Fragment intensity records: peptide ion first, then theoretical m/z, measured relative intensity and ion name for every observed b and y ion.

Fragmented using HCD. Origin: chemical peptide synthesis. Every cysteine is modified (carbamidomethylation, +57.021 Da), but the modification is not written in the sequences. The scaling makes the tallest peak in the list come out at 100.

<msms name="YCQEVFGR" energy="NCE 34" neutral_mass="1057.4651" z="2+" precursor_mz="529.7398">
<productMz>175.12 232.14 324.10 368.19 379.21 448.21 452.16 478.28 581.20 607.32 735.38 895.41</productMz>
<i>21 13 20 1 32 5 2 34 2 48 100 37</i>
<ann>"y1" "y2" "b2" "y6^2" "y3" "y7^2" "b3" "y4" "b4" "y5" "y6" "y7"</ann>
</msms>

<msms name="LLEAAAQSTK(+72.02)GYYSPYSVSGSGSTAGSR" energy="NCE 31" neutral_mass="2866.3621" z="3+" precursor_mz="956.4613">
<productMz>175.12 227.18 319.17 356.22 390.21 427.26 491.26 498.29 526.75 569.33 571.81 578.29 635.31 656.81 697.39 700.33 722.34 778.39 779.36 784.42 863.39 866.40 891.90 965.46 1052.50 1085.58 1142.61 1215.56 1239.59 1305.67 1312.61 1377.65 1399.64 1468.73 1555.76 1562.71 1782.79</productMz>
<i>28 16 6 8 11 11 7 14 1 20 1 7 27 21 15 7 17 1 58 4 1 100 2 22 36 5 5 5 1 5 30 1 14 2 2 2 3</i>
<ann>"y1" "b2" "y3" "b3" "y4" "b4" "y5" "b5" "y12^2" "b6" "b11^2" "y6" "y7" "y14^2" "b7" "y15^2" "y8" "b14^2" "y9" "b8" "y17^2" "y10" "y18^2" "y11" "y12" "b10" "b11" "y13" "b24^2" "b12" "y14" "y27^2" "y15" "b13" "b14" "y16" "y18"</ann>
</msms>

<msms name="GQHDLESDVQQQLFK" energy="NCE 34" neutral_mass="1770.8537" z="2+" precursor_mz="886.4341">
<productMz>147.11 186.09 294.18 323.15 407.27 438.17 491.22 503.27 535.32 551.26 663.38 680.30 683.31 791.44 793.89 882.36 890.51 981.43 1005.54 1092.57 1221.61 1237.54 1334.70 1449.72</productMz>
<i>74 28 76 57 21 100 14 13 27 99 30 73 26 25 66 44 34 36 21 57 42 33 37 50</i>
<ann>"y1" "b2" "y2" "b3" "y3" "b4" "b9^2" "y8^2" "y4" "b5" "y5" "b6" "b12^2" "y6" "y13^2" "b8" "y7" "b9" "y8" "y9" "y10" "b11" "y11" "y12"</ann>
</msms>

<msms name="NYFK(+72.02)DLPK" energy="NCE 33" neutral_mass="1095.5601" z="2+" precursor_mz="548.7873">
<productMz>147.11 244.17 278.11 357.25 410.23 425.18 472.28 672.39 819.46</productMz>
<i>100 69 15 23 7 8 18 44 92</i>
<ann>"y1" "y2" "b2" "y3" "y6^2" "b3" "y4" "y5" "y6"</ann>
</msms>

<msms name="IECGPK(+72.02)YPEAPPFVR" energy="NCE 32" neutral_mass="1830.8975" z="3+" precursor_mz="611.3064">
<productMz>175.12 243.13 259.66 274.19 308.18 408.22 456.75 460.19 518.31 538.28 615.36 686.40 686.87 715.38 779.87 815.44 912.49 1075.56</productMz>
<i>45 44 1 2 32 1 42 18 30 17 100 55 2 1 1 19 82 27</i>
<ann>"y1" "b2" "y4^2" "y2" "y5^2" "y7^2" "y8^2" "b4" "y4" "y9^2" "y5" "y6" "y11^2" "y12^2" "b13^2" "y7" "y8" "y9"</ann>
</msms>

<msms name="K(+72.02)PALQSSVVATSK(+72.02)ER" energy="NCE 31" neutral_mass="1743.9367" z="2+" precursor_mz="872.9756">
<productMz>175.12 298.18 304.16 369.21 482.30 504.28 568.30 577.82 591.31 610.36 632.33 688.87 692.36 697.39 763.39 772.92 784.42 862.46 883.49 961.53 982.56 1048.56 1053.59 1135.60 1154.64 1263.65 1376.74 1447.78 1544.83 1570.83</productMz>
<i>19 22 3 100 40 4 2 1 11 22 2 1 18 7 41 27 3 39 3 20 3 32 2 71 1 59 31 22 7 1</i>
<ann>"y1" "b2" "y2" "b3" "b4" "y3" "y10^2" "b11^2" "y4" "b5" "y11^2" "y12^2" "y5" "b6" "y6" "y14^2" "b7" "y7" "b8" "y8" "b9" "y9" "b10" "y10" "b11" "y11" "y12" "y13" "y14" "b14"</ann>
</msms>

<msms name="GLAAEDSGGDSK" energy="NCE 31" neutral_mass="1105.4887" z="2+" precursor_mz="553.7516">
<productMz>147.11 171.11 234.14 242.15 275.63 313.19 333.14 349.17 397.66 406.19 433.18 463.21 468.70 525.24 550.25 665.27 794.32 865.35 873.36 936.39</productMz>
<i>14 100 25 62 2 5 1 4 2 8 1 14 2 2 30 38 59 61 1 53</i>
<ann>"y1" "b2" "y2" "b3" "y6^2" "b4" "y7^2" "y3" "y8^2" "y4" "y9^2" "y5" "y10^2" "y11^2" "y6" "y7" "y8" "y9" "b10" "y10"</ann>
</msms>

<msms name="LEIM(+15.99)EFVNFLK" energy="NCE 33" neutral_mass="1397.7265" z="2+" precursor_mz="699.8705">
<productMz>147.11 243.13 260.20 356.22 407.27 503.25 521.31 522.27 578.81 620.38 632.30 767.45 896.49 992.48 1043.52 1156.61 1285.65</productMz>
<i>28 100 21 8 15 5 35 10 4 26 2 33 62 2 42 19 5</i>
<ann>"y1" "b2" "y2" "b3" "y3" "b4" "y4" "y8^2" "y9^2" "y5" "b5" "y6" "y7" "b8" "y8" "y9" "y10"</ann>
</msms>

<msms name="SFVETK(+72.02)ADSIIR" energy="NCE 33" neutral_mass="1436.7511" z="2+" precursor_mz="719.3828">
<productMz>175.12 235.11 288.20 334.18 401.29 437.75 463.22 488.28 488.32 564.27 603.35 674.38 874.50 950.45 975.55 1037.48 1104.59 1203.66</productMz>
<i>40 100 10 21 6 6 5 7 33 11 29 65 53 3 87 5 97 39</i>
<ann>"y1" "b2" "y2" "b3" "y3" "y7^2" "b4" "y8^2" "y4" "b5" "y5" "y6" "y7" "b8" "y8" "b9" "y9" "y10"</ann>
</msms>

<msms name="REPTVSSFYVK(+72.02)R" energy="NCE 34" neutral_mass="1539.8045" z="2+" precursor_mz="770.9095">
<productMz>175.12 286.15 871.47 904.45 958.50 1057.57 1067.52 1158.62 1166.58 1255.67 1366.70 1384.71</productMz>
<i>100 43 11 19 15 13 21 7 30 91 28 33</i>
<ann>"y1" "b2" "y6" "b8" "y7" "y8" "b9" "y9" "b10" "y10" "b11" "y11"</ann>
</msms>